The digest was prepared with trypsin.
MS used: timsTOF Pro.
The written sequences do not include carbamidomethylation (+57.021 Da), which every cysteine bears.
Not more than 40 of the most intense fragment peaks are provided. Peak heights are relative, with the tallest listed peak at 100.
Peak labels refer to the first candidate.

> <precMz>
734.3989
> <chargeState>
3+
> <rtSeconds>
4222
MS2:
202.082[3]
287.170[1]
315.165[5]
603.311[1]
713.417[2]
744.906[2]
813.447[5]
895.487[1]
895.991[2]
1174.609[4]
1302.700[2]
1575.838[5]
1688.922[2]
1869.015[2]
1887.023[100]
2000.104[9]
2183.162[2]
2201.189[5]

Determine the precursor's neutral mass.
It comes to 2200.175 Da, via (m/z − 1.00728) × 3.

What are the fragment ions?
b2 at 202.082, a3 at 287.170, b3 at 315.165, y5 at 603.311, y13++ at 744.906, y7 at 813.447, y16++ at 895.487, y16++ isotope at 895.991, y10 at 1174.609, y11 at 1302.700, y14 at 1575.838, y15 at 1688.922, y17-H2O at 1869.015, y17 at 1887.023, y18 at 2000.104, prec at 2201.189

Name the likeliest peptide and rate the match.
1) SNIPTISSVKPYTPLELEGR, probability 99%

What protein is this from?
cytochrome-c oxidase (BKM63_13610, A0A1J7CJ12), residues 522 to 541 (not unique: other genes encoding it, 1).